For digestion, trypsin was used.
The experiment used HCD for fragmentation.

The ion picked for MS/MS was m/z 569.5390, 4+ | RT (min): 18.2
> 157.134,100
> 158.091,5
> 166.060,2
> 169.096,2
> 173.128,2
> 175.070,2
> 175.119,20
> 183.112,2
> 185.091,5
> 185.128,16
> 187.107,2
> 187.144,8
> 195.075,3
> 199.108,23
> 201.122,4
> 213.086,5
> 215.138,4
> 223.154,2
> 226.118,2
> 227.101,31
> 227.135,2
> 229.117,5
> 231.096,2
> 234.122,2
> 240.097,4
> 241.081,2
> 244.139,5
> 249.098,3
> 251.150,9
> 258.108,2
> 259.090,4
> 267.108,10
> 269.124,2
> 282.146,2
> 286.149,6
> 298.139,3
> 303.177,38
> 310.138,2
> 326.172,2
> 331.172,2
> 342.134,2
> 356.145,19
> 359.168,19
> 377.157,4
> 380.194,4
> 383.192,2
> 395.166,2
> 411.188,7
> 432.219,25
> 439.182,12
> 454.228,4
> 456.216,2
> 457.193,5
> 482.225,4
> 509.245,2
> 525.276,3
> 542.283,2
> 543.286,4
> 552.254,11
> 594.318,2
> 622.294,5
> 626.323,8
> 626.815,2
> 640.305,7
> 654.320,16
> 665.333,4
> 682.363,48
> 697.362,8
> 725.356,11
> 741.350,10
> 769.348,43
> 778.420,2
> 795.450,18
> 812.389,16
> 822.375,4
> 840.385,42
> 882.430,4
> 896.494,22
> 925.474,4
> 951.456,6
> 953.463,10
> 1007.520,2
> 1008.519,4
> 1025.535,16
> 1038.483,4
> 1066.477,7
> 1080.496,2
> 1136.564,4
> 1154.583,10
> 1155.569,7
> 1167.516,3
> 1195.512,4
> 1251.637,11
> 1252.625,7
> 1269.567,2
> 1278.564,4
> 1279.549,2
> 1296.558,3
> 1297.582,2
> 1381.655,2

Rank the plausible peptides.
1. ALDSRPPSEAPEETLLHEQR: very strong

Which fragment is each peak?
a2: 157.13
y1-NH3: 158.09
internal-AP: 169.10
y1: 175.12
internal-PS: 185.09
b2: 185.13
internal-TL-CO: 187.14
internal-PE-CO: 199.11
internal-LD-CO: 201.12
internal-ET-H2O: 213.09
internal-TL: 215.14
internal-LH-CO: 223.15
internal-PE: 227.10
internal-LD: 229.12
internal-ET: 231.10
internal-EQ-H2O: 240.10
internal-EE-H2O: 241.08
internal-SR: 244.14
internal-HE-H2O: 249.10
internal-LH: 251.15
internal-EQ: 258.11
internal-EE: 259.09
internal-HE: 267.11
b3-H2O: 282.15
y2-NH3: 286.15
internal-EAP: 298.14
y2: 303.18
internal-PEE: 356.15
internal-DSR: 359.17
internal-HEQ-H2O: 377.16
internal-LHE: 380.19
internal-HEQ: 395.17
internal-PPSE: 411.19
y3: 432.22
internal-PEET: 457.19
internal-PPSEA: 482.23
b5-H2O: 525.28
b5: 543.29
y4-NH3: 552.25
y10(2+): 626.32
y5-NH3: 665.33
y5: 682.36
y6-NH3: 778.42
y6: 795.45
y7: 896.49
a9: 925.47
b9: 953.46
y8-H2O: 1007.52
y8-NH3: 1008.52
y8: 1025.54
y9-H2O: 1136.56
y9: 1154.58
y10: 1251.64